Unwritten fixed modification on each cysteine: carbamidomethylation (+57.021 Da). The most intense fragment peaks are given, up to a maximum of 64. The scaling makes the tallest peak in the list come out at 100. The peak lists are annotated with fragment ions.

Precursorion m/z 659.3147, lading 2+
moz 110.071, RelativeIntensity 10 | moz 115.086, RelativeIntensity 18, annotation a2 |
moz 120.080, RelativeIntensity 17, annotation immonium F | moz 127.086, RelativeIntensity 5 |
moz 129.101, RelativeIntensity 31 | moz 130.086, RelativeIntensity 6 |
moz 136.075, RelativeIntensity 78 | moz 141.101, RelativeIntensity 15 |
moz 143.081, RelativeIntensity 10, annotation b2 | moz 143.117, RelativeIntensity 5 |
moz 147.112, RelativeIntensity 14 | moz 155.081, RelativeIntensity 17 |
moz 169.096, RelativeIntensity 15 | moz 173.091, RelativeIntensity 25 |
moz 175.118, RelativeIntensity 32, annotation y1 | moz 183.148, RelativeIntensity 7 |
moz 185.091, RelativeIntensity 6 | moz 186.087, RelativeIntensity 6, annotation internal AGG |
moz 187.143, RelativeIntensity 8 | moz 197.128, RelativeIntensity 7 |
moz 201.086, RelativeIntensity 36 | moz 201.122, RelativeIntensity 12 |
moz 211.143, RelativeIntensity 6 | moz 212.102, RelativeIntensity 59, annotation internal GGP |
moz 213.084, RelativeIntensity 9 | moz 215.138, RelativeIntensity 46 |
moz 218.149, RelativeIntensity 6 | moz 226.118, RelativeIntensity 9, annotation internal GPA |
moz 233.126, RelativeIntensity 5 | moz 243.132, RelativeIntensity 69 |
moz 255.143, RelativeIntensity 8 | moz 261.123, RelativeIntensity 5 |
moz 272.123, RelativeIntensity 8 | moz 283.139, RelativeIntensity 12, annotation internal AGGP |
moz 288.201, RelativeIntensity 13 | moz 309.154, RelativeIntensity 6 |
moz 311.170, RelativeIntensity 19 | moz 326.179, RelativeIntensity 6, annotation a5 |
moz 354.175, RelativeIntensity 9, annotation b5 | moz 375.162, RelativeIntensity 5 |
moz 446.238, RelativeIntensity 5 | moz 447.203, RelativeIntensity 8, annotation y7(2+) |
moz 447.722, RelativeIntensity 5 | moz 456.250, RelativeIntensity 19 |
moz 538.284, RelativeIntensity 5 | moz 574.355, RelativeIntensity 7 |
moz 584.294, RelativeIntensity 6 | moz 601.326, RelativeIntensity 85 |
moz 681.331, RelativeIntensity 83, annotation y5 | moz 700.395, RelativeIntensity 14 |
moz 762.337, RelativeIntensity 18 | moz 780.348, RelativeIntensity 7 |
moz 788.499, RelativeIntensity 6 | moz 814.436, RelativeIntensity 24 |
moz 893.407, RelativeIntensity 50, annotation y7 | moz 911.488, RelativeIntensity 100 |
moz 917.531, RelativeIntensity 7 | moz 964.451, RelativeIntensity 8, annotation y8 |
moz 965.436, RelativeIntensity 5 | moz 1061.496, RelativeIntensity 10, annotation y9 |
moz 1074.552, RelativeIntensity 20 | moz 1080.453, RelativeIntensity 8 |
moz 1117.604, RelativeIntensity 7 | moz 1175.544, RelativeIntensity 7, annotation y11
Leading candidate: AAGGPAPDPFFDR
Certainty: almost certain, 99%
Calculated mass: 1316.6149 Da
Mass error: -0.1 ppm
Share of listed intensity explained: 29%
Measured neutral mass: 1316.615 Da

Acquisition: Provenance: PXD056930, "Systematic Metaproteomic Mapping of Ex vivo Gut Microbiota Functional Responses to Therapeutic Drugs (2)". Sample details: organism: human gut metagenome; material: feces (ex vivo cultured gut microbiota). The proteins were cleaved with trypsin. The spectra come from Orbitrap Exploris 480, and fragmentation was by HCD.